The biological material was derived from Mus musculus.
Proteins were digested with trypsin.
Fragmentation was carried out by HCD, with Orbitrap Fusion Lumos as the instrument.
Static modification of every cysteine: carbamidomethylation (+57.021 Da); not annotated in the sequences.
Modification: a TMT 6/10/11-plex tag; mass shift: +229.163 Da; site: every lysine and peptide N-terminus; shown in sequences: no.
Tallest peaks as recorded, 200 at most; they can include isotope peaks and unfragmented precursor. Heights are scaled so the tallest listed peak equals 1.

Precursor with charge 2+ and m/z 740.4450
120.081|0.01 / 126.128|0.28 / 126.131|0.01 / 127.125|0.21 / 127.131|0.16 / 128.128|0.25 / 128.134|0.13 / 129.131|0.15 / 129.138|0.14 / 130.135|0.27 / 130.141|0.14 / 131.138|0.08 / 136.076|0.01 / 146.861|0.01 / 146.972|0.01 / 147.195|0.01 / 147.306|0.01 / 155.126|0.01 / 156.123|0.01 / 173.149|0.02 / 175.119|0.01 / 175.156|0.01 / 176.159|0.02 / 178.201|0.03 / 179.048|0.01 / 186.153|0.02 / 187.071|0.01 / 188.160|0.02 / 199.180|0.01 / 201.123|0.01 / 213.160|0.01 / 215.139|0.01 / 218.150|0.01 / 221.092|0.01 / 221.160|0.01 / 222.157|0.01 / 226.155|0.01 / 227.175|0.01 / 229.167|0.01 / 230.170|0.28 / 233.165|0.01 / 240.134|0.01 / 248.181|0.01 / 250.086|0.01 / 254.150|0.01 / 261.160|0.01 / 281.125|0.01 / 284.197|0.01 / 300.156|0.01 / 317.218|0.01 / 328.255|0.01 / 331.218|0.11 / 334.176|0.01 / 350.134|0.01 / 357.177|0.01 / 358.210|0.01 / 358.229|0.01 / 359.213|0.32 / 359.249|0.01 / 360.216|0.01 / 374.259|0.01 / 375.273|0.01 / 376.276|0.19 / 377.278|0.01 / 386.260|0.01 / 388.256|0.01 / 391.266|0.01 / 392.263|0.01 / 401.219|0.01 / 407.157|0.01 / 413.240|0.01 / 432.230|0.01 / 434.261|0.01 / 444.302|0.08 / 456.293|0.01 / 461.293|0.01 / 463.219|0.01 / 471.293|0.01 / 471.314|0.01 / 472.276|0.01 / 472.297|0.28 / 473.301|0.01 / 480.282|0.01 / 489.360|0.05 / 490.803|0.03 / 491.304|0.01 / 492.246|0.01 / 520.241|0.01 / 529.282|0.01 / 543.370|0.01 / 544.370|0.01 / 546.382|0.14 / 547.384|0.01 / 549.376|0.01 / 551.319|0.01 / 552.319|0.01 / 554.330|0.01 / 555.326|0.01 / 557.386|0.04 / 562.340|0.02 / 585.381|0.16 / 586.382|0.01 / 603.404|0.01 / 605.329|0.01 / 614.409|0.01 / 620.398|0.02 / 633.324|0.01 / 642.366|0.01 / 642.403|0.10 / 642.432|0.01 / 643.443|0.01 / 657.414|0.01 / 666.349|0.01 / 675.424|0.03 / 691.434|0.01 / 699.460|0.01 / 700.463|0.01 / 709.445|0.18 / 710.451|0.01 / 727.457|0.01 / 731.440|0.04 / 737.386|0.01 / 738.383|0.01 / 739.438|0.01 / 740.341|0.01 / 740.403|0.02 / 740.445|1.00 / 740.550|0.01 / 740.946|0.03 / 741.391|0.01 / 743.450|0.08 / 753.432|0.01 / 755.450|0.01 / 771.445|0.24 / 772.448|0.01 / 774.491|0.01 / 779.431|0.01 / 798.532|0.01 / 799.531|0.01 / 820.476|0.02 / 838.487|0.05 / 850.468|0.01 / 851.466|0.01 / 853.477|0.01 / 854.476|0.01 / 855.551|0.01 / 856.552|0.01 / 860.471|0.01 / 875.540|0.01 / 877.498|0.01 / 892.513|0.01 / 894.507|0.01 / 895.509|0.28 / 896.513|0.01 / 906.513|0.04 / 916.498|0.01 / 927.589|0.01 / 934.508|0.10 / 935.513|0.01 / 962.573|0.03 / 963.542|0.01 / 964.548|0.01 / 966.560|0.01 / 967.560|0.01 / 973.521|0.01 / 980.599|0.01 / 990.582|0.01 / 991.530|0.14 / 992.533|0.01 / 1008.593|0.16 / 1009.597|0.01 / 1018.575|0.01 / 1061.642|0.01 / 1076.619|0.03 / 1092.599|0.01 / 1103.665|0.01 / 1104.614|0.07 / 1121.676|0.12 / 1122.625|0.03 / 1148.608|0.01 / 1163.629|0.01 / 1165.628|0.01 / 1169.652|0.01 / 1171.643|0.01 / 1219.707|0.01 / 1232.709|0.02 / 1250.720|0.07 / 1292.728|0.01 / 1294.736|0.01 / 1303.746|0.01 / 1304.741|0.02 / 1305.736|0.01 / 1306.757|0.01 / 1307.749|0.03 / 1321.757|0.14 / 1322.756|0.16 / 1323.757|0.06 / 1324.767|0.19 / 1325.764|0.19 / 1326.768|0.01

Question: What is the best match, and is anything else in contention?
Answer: ELLGEYGLK (confidence 99%)

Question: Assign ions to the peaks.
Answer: p^2 = 740.445 | b1 = 359.213 | whole tag = 230.170 | tag reporter = 126.128 | y6 = 895.509 | b2 = 472.297 | tag reporter = 130.135 | tag reporter = 128.128 | b5 = 771.445 | tag reporter = 127.125 | y1 = 376.276 | y4 = 709.445 | tag reporter = 127.131 | y7 = 1008.593 | b3 = 585.381 | tag reporter = 129.131 | y3 = 546.382 | b7 = 991.530 | tag reporter = 130.141 | tag reporter = 129.138 | tag reporter = 128.134 | y8 = 1121.676 | a1 = 331.218 | b4 = 642.403 | b6 = 934.508 | a2 = 444.302 | tag reporter = 131.138 | a5 = 743.450 | b8 = 1104.614 | y2 = 489.360 | y5 = 838.487 | a3 = 557.386 | a6 = 906.513 | p-H2O^2 = 731.440 | a8 = 1076.619 | p^2 isotope = 740.946 | y5-H2O = 820.476 | y6 isotope = 896.513 | immonium Y = 136.076 | y6-H2O = 877.498 | y1-NH3 = 359.249 | b2 isotope = 473.301 | GEYG internal = 407.157 | LGE internal = 300.156 | b5 isotope = 772.448 | y7-H2O = 990.582 | y8-H2O = 1103.665 | b7-H2O = 973.521 | b6-H2O = 916.498 | b7 isotope = 992.533 | b1 isotope = 360.216 | y7 isotope = 1009.597 | b3 isotope = 586.382 | GEY internal = 350.134 | y4-H2O = 691.434 | b5-H2O = 753.432 | YG internal = 221.092 | b6 isotope = 935.513 | LL-CO internal = 199.180 | y4 isotope = 710.451 | LLGE internal = 413.240 | y3 isotope = 547.384 | y1 isotope = 377.278 | LGEY internal = 463.219 | GE internal = 187.071 | YGL internal = 334.176 | tag reporter = 126.131 | a4 = 614.409 | LLG internal = 284.197 | LL internal = 227.175

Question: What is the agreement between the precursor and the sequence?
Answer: From the calculated m/z, 740.4448, an error of +0.3 ppm follows.